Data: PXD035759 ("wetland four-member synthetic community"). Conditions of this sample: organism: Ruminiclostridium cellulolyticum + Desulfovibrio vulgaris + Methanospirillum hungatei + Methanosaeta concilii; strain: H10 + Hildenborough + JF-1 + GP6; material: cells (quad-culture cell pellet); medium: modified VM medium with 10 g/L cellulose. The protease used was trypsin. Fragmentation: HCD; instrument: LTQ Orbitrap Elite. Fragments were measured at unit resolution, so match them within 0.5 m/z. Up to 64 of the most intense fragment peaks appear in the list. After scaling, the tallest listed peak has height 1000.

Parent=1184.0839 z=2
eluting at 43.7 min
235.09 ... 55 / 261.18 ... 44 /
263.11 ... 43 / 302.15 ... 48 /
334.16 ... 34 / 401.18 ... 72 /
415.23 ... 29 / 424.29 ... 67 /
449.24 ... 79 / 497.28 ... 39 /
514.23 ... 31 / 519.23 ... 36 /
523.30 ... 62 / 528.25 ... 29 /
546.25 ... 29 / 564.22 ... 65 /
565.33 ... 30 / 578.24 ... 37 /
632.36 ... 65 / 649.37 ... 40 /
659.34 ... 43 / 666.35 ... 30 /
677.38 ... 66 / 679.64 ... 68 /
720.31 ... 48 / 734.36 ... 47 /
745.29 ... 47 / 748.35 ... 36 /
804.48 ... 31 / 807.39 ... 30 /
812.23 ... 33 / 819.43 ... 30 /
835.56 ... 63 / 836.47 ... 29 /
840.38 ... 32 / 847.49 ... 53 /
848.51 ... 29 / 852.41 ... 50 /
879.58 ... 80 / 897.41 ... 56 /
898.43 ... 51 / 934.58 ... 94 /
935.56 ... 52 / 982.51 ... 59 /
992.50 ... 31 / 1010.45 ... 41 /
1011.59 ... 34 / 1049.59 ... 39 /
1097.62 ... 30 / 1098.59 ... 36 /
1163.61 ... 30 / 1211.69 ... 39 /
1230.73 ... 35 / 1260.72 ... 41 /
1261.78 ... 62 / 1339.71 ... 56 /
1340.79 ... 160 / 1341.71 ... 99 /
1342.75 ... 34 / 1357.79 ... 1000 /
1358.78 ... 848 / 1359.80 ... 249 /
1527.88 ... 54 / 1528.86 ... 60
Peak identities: a2 235.09; y2 261.18; b2 263.11; b3-H2O 302.15; y3 424.29; b4 449.24; y4 523.30; b5-H2O 546.25; b5 564.22; b5 isotope 565.33; a6 649.37; b6-H2O 659.34; b6 677.38; y7-NH3 804.48; b7 840.38; b8-H2O 879.58; b8 897.41; a9 982.51; b9 1010.45; y10 1049.59; y11 1163.61; y12 1260.72; y13-H2O 1339.71; y13-NH3 1340.79; y13-NH3 isotope 1341.71; y13 1357.79; y13 isotope 1358.78; y15 1527.88; b15-H2O 1528.86
Suggested sequence: YVGEDIYGIPPNGNGQGIVYNK, firm, 99%
PTMs: none
Precursor mass error: -0.4 ppm
Intensity explained: 66%
Backbone bonds with an ion: 13 of 21
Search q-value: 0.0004
Protein match: Extracellular solute-binding protein family 1 (Ccel_2997, B8I8V9)
Protein positions: 150-171
Observed mass: 2366.153 Da